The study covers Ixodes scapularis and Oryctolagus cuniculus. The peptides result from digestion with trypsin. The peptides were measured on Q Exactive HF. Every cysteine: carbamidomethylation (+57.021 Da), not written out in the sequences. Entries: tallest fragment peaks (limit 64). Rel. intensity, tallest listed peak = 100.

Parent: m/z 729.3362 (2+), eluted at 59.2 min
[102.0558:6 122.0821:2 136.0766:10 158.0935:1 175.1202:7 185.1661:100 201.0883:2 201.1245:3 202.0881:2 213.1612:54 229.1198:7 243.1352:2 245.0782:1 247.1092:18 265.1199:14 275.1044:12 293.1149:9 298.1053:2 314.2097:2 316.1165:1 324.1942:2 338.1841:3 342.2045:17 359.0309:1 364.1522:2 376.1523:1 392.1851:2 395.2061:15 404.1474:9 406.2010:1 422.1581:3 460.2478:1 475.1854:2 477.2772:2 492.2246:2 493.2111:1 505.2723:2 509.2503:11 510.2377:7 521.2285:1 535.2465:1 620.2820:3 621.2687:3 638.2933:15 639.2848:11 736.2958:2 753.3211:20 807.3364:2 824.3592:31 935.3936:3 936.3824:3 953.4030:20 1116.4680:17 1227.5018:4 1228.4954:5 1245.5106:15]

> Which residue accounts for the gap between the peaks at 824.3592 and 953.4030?
The gap comes to 129.0438. The residue that fits is glutamate (E), residue mass 129.0426.

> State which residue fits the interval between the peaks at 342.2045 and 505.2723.
Spacing 163.0678 -> tyrosine (Y), residue mass 163.0633.

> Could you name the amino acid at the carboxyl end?
The residue is arginine (R).

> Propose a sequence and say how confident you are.
LVEYEADENGYR
Confidence: 99%
Runners-up: none close

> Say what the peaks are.
- 175.1202: y1
- 338.1841: y2
- 395.2061: y3
- 509.2503: y4
- 638.2933: y5
- 753.3211: y6
- 824.3592: y7
- 953.4030: y8
- 1116.4680: y9
- 1245.5106: y10
- 213.1612: b2
- 342.2045: b3
- 505.2723: b4
- 158.0935: y1-NH3
- 492.2246: y4-NH3
- 620.2820: y5-H2O
- 621.2687: y5-NH3
- 736.2958: y6-NH3
- 807.3364: y7-NH3
- 935.3936: y8-H2O
- 936.3824: y8-NH3
- 1227.5018: y10-H2O
- 324.1942: b3-H2O
- 185.1661: a2
- 314.2097: a3
- 477.2772: a4
- 201.0883: internal EA
- 201.1245: internal VE-CO
- 229.1198: internal VE
- 245.0782: internal DE
- 265.1199: internal EY-CO
- 275.1044: internal EY-H2O
- 293.1149: internal EY
- 298.1053: internal EAD-H2O
- 316.1165: internal EAD
- 364.1522: internal YEA
- 392.1851: internal VEY
- 404.1474: internal EYE-H2O
- 422.1581: internal EYE
- 521.2285: internal VEYE
- 102.0558: E immonium
- 136.0766: Y immonium
- 1228.4954: y10-H2O iso1